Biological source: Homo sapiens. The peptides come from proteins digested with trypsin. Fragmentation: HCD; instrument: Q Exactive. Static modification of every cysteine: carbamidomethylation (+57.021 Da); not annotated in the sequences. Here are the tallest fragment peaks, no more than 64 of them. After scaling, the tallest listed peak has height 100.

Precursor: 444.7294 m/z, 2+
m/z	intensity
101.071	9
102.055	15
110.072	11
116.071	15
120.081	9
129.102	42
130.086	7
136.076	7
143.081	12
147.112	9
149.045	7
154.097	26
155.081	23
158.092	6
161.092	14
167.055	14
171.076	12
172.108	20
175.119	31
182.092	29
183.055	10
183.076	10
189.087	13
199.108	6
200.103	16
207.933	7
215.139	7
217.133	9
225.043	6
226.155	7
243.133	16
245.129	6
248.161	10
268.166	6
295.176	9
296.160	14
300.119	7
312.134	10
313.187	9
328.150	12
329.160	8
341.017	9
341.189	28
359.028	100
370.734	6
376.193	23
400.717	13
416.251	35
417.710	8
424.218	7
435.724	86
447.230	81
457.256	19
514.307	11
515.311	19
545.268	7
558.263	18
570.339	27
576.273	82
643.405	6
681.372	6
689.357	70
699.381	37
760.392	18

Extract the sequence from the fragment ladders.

Neutral precursor mass: 887.444 Da, from m/z 444.7294 at charge 2+.

y series from the C-terminal end, starting value H2O + H+ (19.018):
y1 175.119: +156.101 = R
y3 376.193: +201.074 = possibly N + S (order not shown)
y4 447.230: +71.037 = A
y5 576.273: +129.043 = E
y6 689.357: +113.084 = L/I
y7 760.392: +71.035 = A
What remains between the final y ion and the whole peptide (MH+)? 128.06 = Q

Beginning at a proton (1.007), read the b ions from the N-terminus:
b2 200.103: +199.096 = possibly A + Q (order not shown)
b3 313.187: +113.084 = L/I

These steps get as far as QALEA[201.074 Da]R, leaving the gaps open. L is written for L/I.

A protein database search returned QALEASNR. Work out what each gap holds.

SN accounts for the 201.074 gap (calc. 201.075).
The peptide's calculated mass is 887.446 Da.

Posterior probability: 99%
Marked peaks: 175.119 -> y1, 376.193 -> y3, 447.230 -> y4, 576.273 -> y5, 689.357 -> y6, 760.392 -> y7, 200.103 -> b2, 313.187 -> b3, 158.092 -> y1-NH3, 558.263 -> y5-H2O, 182.092 -> b2-H2O, 183.076 -> b2-NH3, 295.176 -> b3-H2O, 296.160 -> b3-NH3, 424.218 -> b4-H2O, 101.071 -> a1, 172.108 -> a2, 435.724 -> prec-H2O++, 215.139 -> internal-LE-CO, 243.133 -> internal-LE, 102.055 -> imm E